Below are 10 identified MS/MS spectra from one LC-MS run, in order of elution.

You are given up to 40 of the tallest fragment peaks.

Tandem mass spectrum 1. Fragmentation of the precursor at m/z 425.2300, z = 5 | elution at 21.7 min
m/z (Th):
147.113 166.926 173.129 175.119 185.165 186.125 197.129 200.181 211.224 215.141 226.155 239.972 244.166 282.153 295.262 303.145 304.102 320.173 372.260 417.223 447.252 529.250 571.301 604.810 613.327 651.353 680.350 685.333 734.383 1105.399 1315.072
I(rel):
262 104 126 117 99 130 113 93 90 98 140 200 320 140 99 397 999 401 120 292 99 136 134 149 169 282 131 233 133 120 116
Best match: YRPPGNVINHFQNNVKPK
Estimated probability: 90%
Other candidates: nothing close
Chemical formula: C96H148N30O25; Observed mass: 2121.114 Da; Stretches of unproven order: Y1-R2, P4-G5, N6-I8, N9-V15
Fragment matches: y1 = 147.11, y2-H2O = 226.16, y2 = 244.17, b2-NH3 = 303.15, b2 = 320.17, y3 = 372.26, b3 = 417.22, b5 = 571.30, y10-NH3++ = 604.81, y10++ = 613.33

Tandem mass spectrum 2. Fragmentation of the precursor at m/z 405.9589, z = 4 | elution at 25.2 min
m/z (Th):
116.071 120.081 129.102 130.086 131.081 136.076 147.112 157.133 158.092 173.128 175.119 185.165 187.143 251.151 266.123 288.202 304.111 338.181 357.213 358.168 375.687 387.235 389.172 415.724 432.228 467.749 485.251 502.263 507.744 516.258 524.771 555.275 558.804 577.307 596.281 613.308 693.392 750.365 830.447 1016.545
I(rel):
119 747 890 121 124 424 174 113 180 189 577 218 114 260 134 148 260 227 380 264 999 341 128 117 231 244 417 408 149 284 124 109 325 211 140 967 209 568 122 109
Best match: KLDESNALHQFYR
Estimated probability: 99%
Other candidates: nothing close
Chemical formula: C72H109N21O22; Observed mass: 1619.806 Da; Stretches of unproven order: K1-D3, E4-S5
Fragment matches: Imm-F = 120.08, Imm-Y = 136.08, y1-NH3 = 158.09, y1 = 175.12, int. LH = 251.15, int. HQ = 266.12, y2 = 338.18, b3 = 357.21, y5++ = 375.69, y6++ = 432.23, y7++ = 467.75, y3 = 485.25, y8-NH3++ = 516.26, y8++ = 524.77, b5-H2O = 555.28, y4-NH3 = 596.28, y4 = 613.31, y5 = 750.37

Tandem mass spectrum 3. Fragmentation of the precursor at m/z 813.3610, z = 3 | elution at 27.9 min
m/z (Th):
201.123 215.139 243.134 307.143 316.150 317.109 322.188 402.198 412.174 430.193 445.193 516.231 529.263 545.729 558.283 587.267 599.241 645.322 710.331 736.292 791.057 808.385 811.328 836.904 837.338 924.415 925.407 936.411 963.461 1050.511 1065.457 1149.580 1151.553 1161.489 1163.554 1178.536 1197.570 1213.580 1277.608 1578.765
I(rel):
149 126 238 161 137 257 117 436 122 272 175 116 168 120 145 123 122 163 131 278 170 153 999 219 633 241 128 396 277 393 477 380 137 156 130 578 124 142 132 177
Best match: SDLEAANNQM[Oxidation]AVLEVTC[Carbamidomethyl]DNEAK
Estimated probability: 90%
Other candidates: nothing close
Chemical formula: C97H160N28O41S2; Observed mass: 2437.061 Da; Stretches of unproven order: S1-L3, N7-A11, C17-K22
Fragment matches: y2-NH3 = 201.12, b3 = 316.15, b4 = 445.19, b5 = 516.23, b6 = 587.27, y6 = 736.29, y7 = 837.34, b9-H2O = 925.41, y8 = 936.41, y9 = 1065.46, b11 = 1161.49, y10 = 1178.54, y11 = 1277.61

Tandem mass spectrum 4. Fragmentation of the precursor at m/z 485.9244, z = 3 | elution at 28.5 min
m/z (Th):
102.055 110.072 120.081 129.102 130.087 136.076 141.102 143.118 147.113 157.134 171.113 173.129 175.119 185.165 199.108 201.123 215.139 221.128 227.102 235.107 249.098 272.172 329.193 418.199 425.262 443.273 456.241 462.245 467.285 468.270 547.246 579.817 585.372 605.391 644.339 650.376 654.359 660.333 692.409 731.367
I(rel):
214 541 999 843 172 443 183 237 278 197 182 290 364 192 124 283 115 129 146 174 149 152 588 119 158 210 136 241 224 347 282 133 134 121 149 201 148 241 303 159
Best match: APEVETHSFLIGR
Estimated probability: 90%
Other candidates: nothing close
Chemical formula: C65H102N18O20; Observed mass: 1454.751 Da; Stretches of unproven order: V4-H7, S8-G12
Fragment matches: Imm-E = 102.06, Imm-H = 110.07, Imm-F = 120.08, a2 = 141.10, y1 = 175.12, y12+++ = 462.25, y10++ = 579.82, y11++ = 644.34, y6 = 692.41

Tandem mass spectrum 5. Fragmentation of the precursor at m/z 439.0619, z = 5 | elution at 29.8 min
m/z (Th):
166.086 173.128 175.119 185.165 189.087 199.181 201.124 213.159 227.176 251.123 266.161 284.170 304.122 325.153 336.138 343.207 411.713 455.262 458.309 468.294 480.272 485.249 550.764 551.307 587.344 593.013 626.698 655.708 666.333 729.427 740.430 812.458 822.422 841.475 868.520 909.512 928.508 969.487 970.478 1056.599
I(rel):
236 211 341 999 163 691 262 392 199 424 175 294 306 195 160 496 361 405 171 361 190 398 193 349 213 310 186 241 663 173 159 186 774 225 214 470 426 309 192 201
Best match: ILSTIDRELLKPSASVALHK
Estimated probability: 90%
Other candidates: nothing close
Chemical formula: C98H171N27O29; Observed mass: 2190.273 Da; Stretches of unproven order: I5-E8, L9-K11, S13-V16, A17-L18, H19-K20
Fragment matches: a2 = 199.18, b2 = 227.18, y2-H2O = 266.16, y2 = 284.17, y9++ = 455.26, y4 = 468.29, y16+++ = 593.01, y17+++ = 626.70, y18+++ = 655.71, y8 = 812.46, y9 = 909.51, b8 = 928.51

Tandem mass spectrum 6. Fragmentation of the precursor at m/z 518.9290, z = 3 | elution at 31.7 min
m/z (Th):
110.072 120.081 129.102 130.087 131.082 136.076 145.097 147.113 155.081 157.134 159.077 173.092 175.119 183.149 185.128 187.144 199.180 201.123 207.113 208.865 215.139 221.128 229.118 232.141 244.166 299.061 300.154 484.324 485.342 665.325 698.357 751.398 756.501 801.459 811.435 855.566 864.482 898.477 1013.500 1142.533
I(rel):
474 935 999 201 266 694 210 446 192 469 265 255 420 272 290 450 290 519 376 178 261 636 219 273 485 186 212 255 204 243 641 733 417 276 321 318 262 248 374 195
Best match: IADLEDSLSELHGR
Estimated probability: 99%
Other candidates: nothing close
Chemical formula: C65H107N19O25; Observed mass: 1553.765 Da; Stretches of unproven order: I1-A2, S9-H12
Fragment matches: Imm-H = 110.07, a2 = 157.13, y1 = 175.12, b2 = 185.13, y2 = 232.14, b3 = 300.15, y6 = 698.36, y7 = 811.44, y8 = 898.48, y9 = 1013.50, y10 = 1142.53

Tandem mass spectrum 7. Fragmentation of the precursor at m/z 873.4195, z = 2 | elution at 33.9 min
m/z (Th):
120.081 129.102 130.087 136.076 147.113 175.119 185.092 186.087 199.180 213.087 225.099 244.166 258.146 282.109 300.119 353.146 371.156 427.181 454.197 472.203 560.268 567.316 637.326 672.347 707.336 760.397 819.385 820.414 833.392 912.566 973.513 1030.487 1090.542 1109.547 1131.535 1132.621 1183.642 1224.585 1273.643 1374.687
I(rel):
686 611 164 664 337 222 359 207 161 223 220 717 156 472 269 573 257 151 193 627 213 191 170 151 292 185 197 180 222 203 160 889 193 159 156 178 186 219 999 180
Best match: DPSATPGGELIFGGSDPK as its M+1 isotope
Estimated probability: 90%
Other candidates: nothing close
Chemical formula: C76H117N19O28; Observed mass: 1744.824 Da (M+1 peak); Stretches of unproven order: D1-P2, P6-L10, G13-D16
Fragment matches: Imm-F = 120.08, y1-H2O = 129.10, y1-NH3 = 130.09, y1 = 147.11, a2 = 185.09, b2 = 213.09, y2 = 244.17, b3-H2O = 282.11, b3 = 300.12, b4-H2O = 353.15, b4 = 371.16, b5-H2O = 454.20, b5 = 472.20, y6 = 560.27, int. PGGELI = 567.32, y13++ = 637.33, y7 = 707.34, y8 = 820.41, b13-H2O = 1224.59, y13 = 1273.64, y14 = 1374.69

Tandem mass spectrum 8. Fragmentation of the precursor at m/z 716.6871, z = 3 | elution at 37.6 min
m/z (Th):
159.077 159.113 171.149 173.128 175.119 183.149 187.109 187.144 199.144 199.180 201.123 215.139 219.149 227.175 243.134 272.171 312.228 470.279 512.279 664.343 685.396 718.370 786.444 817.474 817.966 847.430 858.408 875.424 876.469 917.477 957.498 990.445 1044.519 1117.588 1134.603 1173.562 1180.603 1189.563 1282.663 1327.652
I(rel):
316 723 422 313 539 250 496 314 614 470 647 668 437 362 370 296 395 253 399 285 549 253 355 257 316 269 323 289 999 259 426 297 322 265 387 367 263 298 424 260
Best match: SVFVDC[Carbamidomethyl]LFEQTHPEIQAK
Estimated probability: 90%
Other candidates: nothing close
Chemical formula: C96H146N24O30S; Observed mass: 2147.039 Da; Stretches of unproven order: S1-V2, F3-V4, D5-L7, E9-H12, P13-K18
Fragment matches: a2 = 159.11, b2 = 187.11, y2-NH3 = 201.12, y11++ = 664.34, y6 = 685.40, y14++ = 858.41, y10 = 1180.60, y11 = 1327.65

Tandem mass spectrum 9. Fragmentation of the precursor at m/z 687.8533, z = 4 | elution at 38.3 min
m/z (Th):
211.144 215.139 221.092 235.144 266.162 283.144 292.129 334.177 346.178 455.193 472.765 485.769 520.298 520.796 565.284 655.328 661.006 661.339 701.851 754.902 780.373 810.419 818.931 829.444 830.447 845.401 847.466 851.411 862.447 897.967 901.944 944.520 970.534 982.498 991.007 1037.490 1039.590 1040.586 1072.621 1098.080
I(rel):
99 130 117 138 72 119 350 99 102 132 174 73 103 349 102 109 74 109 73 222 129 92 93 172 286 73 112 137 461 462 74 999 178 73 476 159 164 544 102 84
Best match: SGFYVTIWASQGGGQHKPPSELVFR
Estimated probability: 90%
Other candidates: nothing close
Chemical formula: C127H186N34O35; Observed mass: 2747.384 Da; Stretches of unproven order: S1-F3, T6-I7, G12-H16, P19-R25
Fragment matches: int. TI = 215.14, int. HK = 266.16, b3 = 292.13, b4 = 455.19, y8++ = 472.77, y18+++ = 661.01, y18+++ isotope = 661.34, y14++ = 754.90, y15-NH3++ = 810.42, y15++ = 818.93, y7-NH3 = 830.45, y7 = 847.47, y16++ = 862.45, y17++ = 897.97, y8 = 944.52, y18-NH3++ = 982.50, y18++ = 991.01, y9 = 1072.62, y20++ = 1098.08

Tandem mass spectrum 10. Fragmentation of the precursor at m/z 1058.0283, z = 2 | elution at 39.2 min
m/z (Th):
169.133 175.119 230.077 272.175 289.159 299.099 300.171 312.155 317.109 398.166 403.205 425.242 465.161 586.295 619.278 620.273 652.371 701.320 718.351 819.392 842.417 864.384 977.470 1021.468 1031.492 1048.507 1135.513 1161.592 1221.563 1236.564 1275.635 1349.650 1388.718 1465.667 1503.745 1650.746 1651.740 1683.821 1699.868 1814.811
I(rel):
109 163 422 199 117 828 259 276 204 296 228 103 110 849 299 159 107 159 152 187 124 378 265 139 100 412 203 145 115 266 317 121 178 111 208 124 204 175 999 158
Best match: NDSVPVDINLAIYDGPEQR
Estimated probability: 90%
Other candidates: nothing close
Chemical formula: C91H143N25O33; Observed mass: 2114.042 Da; Stretches of unproven order: N1-D2, P5-V6, G15-P16, E17-Q18
Fragment matches: y1 = 175.12, b2 = 230.08, b3-H2O = 299.10, int. PVD = 312.16, b3 = 317.11, b4-H2O = 398.17, int. PVDI = 425.24, y5 = 586.30, int. PVDINL = 652.37, y6 = 701.32, y7 = 864.38, y8 = 977.47, y9 = 1048.51, y10 = 1161.59, y11 = 1275.64, y12 = 1388.72, y13 = 1503.75, b16 = 1683.82, y15 = 1699.87

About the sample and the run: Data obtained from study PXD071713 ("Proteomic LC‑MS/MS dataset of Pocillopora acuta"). The sample derives from Pocillopora acuta. Pools of 10 larvae extracted with TFA and neutralised with Tris, reduced (TCEP), alkylated (chloroacetamide), trypsin-digested and C18-desalted. NanoLC on CSH C18 with a 45 min gradient, Q Exactive HF, positive ESI, Top20 DDA. enzyme=trypsin. Acquisition: HCD on Q Exactive HF.